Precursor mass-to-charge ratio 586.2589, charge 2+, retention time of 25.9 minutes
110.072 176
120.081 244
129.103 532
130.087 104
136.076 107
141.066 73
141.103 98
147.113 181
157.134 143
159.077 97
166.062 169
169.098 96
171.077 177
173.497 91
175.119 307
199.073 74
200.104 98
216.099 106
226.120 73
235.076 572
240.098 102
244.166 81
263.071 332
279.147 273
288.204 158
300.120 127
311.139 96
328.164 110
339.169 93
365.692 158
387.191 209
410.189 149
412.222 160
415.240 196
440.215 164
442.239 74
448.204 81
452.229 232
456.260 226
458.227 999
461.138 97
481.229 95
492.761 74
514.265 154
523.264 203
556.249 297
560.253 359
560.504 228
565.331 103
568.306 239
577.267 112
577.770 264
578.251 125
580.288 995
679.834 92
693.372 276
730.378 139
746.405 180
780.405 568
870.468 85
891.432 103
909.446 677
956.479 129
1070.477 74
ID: TC(cm)ESLGAGGYR - high, 99%
Modifications: carboxymethylation on C2; Molecular formula: C47H74N14O19S; Theoretical neutral mass: 1170.4975 Da; Precursor error: +4.9 ppm; Matched intensity: 35%; Bond coverage: 7 of 10; Residues the ladder does not order: T1-C2, G8-Y10
Peak annotations: [(580.288, "y6"), (909.446, "y9"), (235.076, "a2"), (780.405, "y8"), (263.071, "b2"), (175.119, "y1"), (693.372, "y7"), (452.229, "y4"), (387.191, "int. ESLG"), (523.264, "y5"), (136.076, "imm(Y)"), (891.432, "y9-18"), (461.138, "b4-18")]

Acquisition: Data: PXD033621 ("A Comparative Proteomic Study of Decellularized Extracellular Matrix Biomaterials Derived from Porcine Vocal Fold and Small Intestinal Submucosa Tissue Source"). Taxon: Sus scrofa. Sample details: material: vocal fold; treatment: decellularized. Enzyme: trypsin. The instrument used was Orbitrap Fusion.